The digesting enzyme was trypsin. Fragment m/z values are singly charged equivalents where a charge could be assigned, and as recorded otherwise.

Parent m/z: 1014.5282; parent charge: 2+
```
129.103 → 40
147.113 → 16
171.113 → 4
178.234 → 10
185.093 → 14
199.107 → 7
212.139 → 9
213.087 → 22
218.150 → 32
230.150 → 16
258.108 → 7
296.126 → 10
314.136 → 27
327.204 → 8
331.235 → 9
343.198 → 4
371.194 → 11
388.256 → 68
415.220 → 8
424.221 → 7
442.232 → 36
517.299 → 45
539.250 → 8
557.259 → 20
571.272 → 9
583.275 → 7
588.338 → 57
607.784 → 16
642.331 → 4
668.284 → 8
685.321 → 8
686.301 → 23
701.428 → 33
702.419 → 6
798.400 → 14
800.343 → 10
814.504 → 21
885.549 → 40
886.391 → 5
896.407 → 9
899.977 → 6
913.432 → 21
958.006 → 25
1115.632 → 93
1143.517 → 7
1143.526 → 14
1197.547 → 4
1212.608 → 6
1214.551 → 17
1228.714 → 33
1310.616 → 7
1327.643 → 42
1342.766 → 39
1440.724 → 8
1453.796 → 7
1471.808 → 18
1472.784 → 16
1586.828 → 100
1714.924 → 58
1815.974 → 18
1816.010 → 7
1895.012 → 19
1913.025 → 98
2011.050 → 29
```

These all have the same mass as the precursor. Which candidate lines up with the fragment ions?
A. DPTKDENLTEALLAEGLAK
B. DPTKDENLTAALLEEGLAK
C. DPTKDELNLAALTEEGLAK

A; DPTKDENLTEALLAEGLAK. Match counts for b and y ions: 29 for A, 20 for B and 18 for C.

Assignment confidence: confident, 99%
Interpreted peaks: 129.10 = y1-H2O; 147.11 = y1; 171.11 = int. GL; 185.09 = a2; 199.11 = int. PT; 212.14 = int. TK-H2O; 213.09 = b2; 218.15 = y2; 230.15 = int. TK; 258.11 = int. AEG; 296.13 = b3-H2O; 314.14 = b3; 327.20 = int. PTK; 331.24 = y3; 371.19 = int. LAEG; 388.26 = y4; 415.22 = int. LTEA; 424.22 = b4-H2O; 442.23 = b4; 517.30 = y5; 539.25 = b5-H2O; 557.26 = b5; 571.27 = int. PTKDE; 588.34 = y6; 607.78 = b11^2+; 668.28 = b6-H2O; 685.32 = int. PTKDEN; 686.30 = b6; 701.43 = y7; 800.34 = b7; 814.50 = y8; 885.55 = y9; 896.41 = b8-NH3; 899.98 = y17-NH3^2+; 913.43 = b8; 1115.63 = y11; 1143.52 = b10; 1214.55 = b11; 1228.71 = y12; 1310.62 = b12-NH3; 1327.64 = b12; 1342.77 = y13; 1440.72 = b13; 1453.80 = y14-H2O; 1471.81 = y14; 1586.83 = y15; 1714.92 = y16; 1815.97 = y17; 1895.01 = y18-H2O; 1913.03 = y18